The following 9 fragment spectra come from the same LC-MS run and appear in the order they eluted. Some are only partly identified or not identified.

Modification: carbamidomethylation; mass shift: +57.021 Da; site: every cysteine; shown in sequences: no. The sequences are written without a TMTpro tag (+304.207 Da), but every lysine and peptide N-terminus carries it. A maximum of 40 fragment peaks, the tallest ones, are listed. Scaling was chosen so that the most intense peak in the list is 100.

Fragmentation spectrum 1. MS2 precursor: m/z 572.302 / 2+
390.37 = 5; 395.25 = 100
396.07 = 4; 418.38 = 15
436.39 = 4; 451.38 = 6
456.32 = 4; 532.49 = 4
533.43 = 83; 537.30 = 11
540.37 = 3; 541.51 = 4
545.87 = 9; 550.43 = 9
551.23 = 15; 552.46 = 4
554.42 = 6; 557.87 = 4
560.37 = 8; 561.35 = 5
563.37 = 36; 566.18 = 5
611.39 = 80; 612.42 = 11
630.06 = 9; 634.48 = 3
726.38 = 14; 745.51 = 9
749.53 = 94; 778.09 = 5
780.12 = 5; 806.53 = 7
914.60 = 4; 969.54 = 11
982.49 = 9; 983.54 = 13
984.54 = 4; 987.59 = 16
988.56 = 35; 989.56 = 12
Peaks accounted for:
  395.25 y(3) +GYR
  611.39 y(5) +TD
  726.38 y(6) +D
  418.38 b(1) +L
  533.43 b(2) +D
  634.48 b(3) +T
  749.53 b(4) +D
  806.53 b(5) +G
  969.54 b(6) +Y
  390.37 a(1)
  563.37 p-H2O++
  396.07 y(3) isotope
  612.42 y(5) isotope
First choice: LDTDGYR (almost certain)

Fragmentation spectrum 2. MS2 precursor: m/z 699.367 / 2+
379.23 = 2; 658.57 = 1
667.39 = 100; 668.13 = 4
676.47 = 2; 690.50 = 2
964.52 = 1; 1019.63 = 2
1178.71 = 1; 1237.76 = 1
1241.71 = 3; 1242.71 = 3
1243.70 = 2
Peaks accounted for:
  379.23 y(3) +GM[+15.9949]R
  676.47 b(3) +ELE
  1019.63 b(6) +LTE
  690.50 p-H2O++
First choice: ELELTEGM[+15.9949]R (more likely than not)

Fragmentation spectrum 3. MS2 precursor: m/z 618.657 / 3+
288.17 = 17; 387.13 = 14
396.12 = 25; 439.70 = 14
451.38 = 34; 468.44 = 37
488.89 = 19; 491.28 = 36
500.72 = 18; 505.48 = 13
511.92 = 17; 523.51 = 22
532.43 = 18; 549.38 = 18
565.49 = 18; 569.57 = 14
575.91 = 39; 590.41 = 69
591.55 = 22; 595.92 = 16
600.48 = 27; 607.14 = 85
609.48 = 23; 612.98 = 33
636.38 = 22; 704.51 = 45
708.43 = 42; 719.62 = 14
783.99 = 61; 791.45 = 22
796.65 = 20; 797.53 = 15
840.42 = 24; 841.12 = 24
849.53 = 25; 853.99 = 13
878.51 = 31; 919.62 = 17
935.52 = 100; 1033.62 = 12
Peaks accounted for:
  288.17 y(2) +LR
  708.43 y(6)
  878.51 y(8) +GI
  439.70 y(8)++
  935.52 y(9) +G
  468.44 y(9)++
  532.43 y(10)++ +Q
  575.91 y(11)++ +S
  491.28 b(1) +W
  590.41 b(2) +V
  704.51 b(3) +N
  791.45 b(4) +S
  919.62 b(5) +Q
  1033.62 b(7) +GG
  719.62 b(11)++
  783.99 b(12)++ +E
  840.42 b(13)++ +L
  612.98 p-H2O+++
  591.55 b(2) isotope
First choice: WVNSQGGID[-18.0106]GHELR (more likely than not) or WVNSQGGIDGHE[-18.0106]LR (less likely)

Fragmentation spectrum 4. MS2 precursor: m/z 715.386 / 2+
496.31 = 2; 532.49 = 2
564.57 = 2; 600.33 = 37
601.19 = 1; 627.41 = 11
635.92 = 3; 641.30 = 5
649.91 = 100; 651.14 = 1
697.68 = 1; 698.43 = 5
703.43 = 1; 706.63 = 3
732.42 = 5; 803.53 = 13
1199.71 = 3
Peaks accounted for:
  627.41 y(6)
  698.43 y(7) +A
  732.42 b(3) +TYY
  803.53 b(4) +A
  1199.71 b(8)
  706.63 p-H2O++
First choice: TYYAPNNAVL (highly likely)

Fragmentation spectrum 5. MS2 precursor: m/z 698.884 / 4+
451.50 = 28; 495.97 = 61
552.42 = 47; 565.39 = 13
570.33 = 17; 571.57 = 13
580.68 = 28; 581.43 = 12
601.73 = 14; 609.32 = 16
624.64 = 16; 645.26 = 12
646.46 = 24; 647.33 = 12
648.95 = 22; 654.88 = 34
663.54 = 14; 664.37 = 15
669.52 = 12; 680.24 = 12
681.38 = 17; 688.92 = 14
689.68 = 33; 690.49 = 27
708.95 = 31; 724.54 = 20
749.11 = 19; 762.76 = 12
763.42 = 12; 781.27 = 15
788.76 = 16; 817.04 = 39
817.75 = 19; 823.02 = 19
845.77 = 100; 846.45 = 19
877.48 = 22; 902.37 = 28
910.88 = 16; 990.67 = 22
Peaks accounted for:
  451.50 y(1) +K
  624.64 y(9)++
  724.54 y(11)++ +AE
  788.76 y(12)++ +Q
  817.04 y(13)++ +G
  845.77 y(14)++ +G
  902.37 y(15)++ +L
  877.48 b(6)
  990.67 b(7) +I
  495.97 b(7)++
  552.42 b(8)++ +L
  708.95 b(12)++
  823.02 b(14)++ +EV
First choice: EVGTEGILGGQAEVQGVS[-18.0106]GTWK (less likely) or EVGTEGILGGQAEVQGVSGT[-18.0106]WK (less likely)

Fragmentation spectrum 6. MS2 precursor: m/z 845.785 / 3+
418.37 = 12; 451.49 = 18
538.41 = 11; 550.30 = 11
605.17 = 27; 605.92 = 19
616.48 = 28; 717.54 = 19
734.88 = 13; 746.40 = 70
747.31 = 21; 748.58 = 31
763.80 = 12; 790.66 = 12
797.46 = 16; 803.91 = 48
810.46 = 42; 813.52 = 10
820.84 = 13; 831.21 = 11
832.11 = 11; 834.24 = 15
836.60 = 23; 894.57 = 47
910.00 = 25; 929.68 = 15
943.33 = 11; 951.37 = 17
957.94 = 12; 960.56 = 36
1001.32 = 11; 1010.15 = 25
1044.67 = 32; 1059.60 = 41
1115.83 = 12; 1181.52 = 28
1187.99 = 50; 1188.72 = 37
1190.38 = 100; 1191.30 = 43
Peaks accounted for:
  451.49 y(1) +K
  538.41 y(2) +S
  748.58 y(4) +PI
  746.40 y(11)++
  803.91 y(12)++ +D
  910.00 y(14)++ +PD
  960.56 y(15)++ +T
  1010.15 y(16)++ +V
  1059.60 y(17)++ +V
  418.37 b(1) +I
  616.48 b(3) +VV
  717.54 b(4) +T
  929.68 b(6) +PD
  1044.67 b(7) +D
  734.88 b(11)++
  820.84 b(13)++ +TA
  894.57 b(14)++ +F
  943.33 b(15)++ +P
First choice: IVVTPDDGTDETAFPISK plus a sodium ion in place of a proton (+21.982 Da), site not determined (highly likely)

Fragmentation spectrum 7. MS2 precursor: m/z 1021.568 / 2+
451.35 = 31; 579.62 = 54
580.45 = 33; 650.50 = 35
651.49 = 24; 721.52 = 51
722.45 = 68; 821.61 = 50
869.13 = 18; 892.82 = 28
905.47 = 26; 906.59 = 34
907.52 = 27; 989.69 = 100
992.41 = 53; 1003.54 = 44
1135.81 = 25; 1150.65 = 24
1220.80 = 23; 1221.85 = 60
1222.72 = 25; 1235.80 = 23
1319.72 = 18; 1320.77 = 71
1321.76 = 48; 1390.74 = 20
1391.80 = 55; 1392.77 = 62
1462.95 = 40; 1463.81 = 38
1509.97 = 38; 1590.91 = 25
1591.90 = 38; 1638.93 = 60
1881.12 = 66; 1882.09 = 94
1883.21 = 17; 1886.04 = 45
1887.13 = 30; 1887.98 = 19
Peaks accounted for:
  451.35 y(1) +K
  579.62 y(3) +GA
  650.50 y(4) +A
  721.52 y(5) +A
  1135.81 y(9)
  905.47 b(5)
  1220.80 b(8) +DEA
  1319.72 b(9) +V
  1390.74 b(10) +A
First choice: VESWVDEAVAAGAK as its M+2 isotope (more likely than not)

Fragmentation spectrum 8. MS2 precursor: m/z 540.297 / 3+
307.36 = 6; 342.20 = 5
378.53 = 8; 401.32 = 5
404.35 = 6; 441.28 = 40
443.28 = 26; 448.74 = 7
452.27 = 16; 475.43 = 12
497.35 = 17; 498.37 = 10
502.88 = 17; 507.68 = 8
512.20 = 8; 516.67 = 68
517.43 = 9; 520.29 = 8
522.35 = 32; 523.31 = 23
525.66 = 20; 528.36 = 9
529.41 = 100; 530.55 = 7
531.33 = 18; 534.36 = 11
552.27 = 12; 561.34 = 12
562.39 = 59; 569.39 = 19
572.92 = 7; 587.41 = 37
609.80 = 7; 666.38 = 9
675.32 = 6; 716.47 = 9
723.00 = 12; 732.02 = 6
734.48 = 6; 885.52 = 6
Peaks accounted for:
  401.32 y(3) +LLR
  587.41 y(5) +AD
  734.48 y(6) +F
  529.41 y(9)++ +PD[-18.0106]E
  572.92 y(10)++ +S
  404.35 b(1) +V
  475.43 b(2) +A
  562.39 b(3) +S
  885.52 b(6) +PD[-18.0106]E
  443.28 b(6)++
  552.27 b(8)++ +FA
  609.80 b(9)++ +D
  666.38 b(10)++ +L
  723.00 b(11)++ +L
  569.39 y(5)-H2O
  516.67 b(7)++ or y(4)
First choice: VASPD[-18.0106]EFADLLR (about even) or VASPDE[-18.0106]FADLLR (less likely) or VASPDEFAD[-18.0106]LLR (less likely)

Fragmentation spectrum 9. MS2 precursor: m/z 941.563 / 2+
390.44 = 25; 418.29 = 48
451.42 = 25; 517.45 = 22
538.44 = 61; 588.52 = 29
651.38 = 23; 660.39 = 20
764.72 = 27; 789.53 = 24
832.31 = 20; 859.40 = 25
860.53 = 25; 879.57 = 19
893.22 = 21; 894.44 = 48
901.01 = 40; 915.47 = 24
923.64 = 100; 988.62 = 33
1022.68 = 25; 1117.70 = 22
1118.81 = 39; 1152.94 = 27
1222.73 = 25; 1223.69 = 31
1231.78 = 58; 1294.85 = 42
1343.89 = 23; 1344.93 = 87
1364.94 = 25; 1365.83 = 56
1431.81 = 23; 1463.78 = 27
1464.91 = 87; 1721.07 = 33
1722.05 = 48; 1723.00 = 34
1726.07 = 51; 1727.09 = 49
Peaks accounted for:
  451.42 y(1) +K
  538.44 y(2) +S
  651.38 y(3) +L
  764.72 y(4) +L
  1022.68 y(6) +EE
  1222.73 y(8) +AE
  1364.94 y(10) +AA
  1463.78 y(11) +V
  418.29 b(1) +I
  517.45 b(2) +V
  588.52 b(3) +A
  859.40 b(6) +AAE
  988.62 b(7) +E
  1117.70 b(8) +E
  1343.89 b(10) +LL
  390.44 a(1)
First choice: IVAAAEEELLSK as its M+1 isotope (almost certain)

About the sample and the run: The sample was prepared from Streptomyces venezuelae. Sample details: strain: NRRL B-65442; material: mycelium from agar colonies; time: 5 days; mixed channels: wild type and mtrA deletion, each on MYM agar and R2YE agar; genome: NZ_CP018074.1. Cleaved with trypsin. Measured on Orbitrap Eclipse (CID). Fragment tolerance: 0.5 m/z.